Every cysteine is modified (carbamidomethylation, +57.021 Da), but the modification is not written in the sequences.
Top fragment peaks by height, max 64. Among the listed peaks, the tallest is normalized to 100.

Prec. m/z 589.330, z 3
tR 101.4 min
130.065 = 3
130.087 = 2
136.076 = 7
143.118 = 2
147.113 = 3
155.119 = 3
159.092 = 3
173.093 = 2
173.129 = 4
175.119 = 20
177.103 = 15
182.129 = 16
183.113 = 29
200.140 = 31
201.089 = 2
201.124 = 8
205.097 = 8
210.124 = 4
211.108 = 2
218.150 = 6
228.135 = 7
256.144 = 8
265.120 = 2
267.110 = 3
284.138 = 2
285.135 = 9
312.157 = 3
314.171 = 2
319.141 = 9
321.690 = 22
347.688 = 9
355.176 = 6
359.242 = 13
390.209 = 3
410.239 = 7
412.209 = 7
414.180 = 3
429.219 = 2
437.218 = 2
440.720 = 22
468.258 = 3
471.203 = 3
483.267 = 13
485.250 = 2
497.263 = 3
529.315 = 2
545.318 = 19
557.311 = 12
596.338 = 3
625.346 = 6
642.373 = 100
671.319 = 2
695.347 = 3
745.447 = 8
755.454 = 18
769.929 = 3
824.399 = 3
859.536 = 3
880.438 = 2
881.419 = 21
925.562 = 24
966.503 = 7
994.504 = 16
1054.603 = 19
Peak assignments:
175.119 y_1 +R
359.242 y_3 +AL
545.318 y_4 +W
642.373 y_5 +P
321.690 y_5++
755.454 y_6 +L
925.562 y_8 +GI
1054.603 y_9 +E
596.338 y_10++ +H
769.929 y_13++ +TVF
228.135 b_2 +QV
625.346 y_5-NH3
210.124 b_2-H2O
211.108 b_2-NH3
312.157 b_3-NH3
410.239 b_4-H2O
557.311 b_5-H2O
695.347 b_6-NH3
347.688 b_6-H2O++
824.399 b_7-NH3
412.209 b_7-H2O++
880.438 b_8-H2O
881.419 b_8-NH3
440.720 b_8-H2O++
994.504 b_9-NH3
497.263 b_9-H2O++
200.140 a_2
173.129 internal VT-CO
183.113 internal VT-H2O
201.124 internal VT
256.144 internal PW-CO
267.110 internal HE
284.138 internal PW
285.135 internal FH
355.176 internal PWA
414.180 internal FHE
437.218 internal HEGI
468.258 internal LPWA
485.250 internal TVFH
159.092 W immonium
Rank 1: QVTVFHEGILPWALR - 0.99
Modified residues: none; Monoisotopic mass: 1764.9675 Da; Intensity explained: 79%; Bonds covered: 9 of 14; Protein match: Cobaltochelatase subunit CobS (Pden_2189, A1B437); Position in protein: 115-129; Protein's organism: Paracoccus denitrificans; Order not shown by the fragments: Q1-V2, T3-F5, G8-I9, A13-L14

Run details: This one is from Paracoccus denitrificans PD1222. Recorded for this sample: strain: PD1222; material: cells; time: mid-exponential phase; extract: SDS lysate, tryptic peptides (SP3). The proteins were cleaved with trypsin. Instrument = Q Exactive.